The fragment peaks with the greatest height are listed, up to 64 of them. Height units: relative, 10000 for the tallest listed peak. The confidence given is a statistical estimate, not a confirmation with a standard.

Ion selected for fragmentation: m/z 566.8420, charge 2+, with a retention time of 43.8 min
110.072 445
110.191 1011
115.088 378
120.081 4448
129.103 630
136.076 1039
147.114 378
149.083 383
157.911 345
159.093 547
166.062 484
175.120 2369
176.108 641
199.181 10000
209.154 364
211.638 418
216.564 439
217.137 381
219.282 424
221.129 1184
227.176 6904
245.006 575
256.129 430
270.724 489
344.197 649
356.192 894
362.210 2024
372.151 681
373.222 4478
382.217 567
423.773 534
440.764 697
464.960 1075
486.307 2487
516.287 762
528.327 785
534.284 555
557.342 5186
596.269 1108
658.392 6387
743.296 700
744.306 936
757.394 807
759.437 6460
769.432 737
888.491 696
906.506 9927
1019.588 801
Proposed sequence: ILFTTALPTR, probability 99%
Molecular formula: C53H89N13O14
Error: +3.8 ppm
Share of listed intensity explained: 75%
Backbone bonds with an ion: 8 of 9
Taxon: Homo sapiens
Precursor neutral mass: 1131.669 Da
Order taken from the database: P8-T9
Annotated peaks:
* 175.120 = y1
* 373.222 = y3
* 486.307 = y4
* 557.342 = y5
* 658.392 = y6
* 759.437 = y7
* 906.506 = y8
* 1019.588 = y9
* 227.176 = b2
* 356.192 = y3-NH3
* 888.491 = y8-H2O
* 199.181 = a2
* 344.197 = int LFT-H2O
* 362.210 = int LFT
* 120.081 = F immonium

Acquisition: Taxon: Homo sapiens. The method of fragmentation was HCD.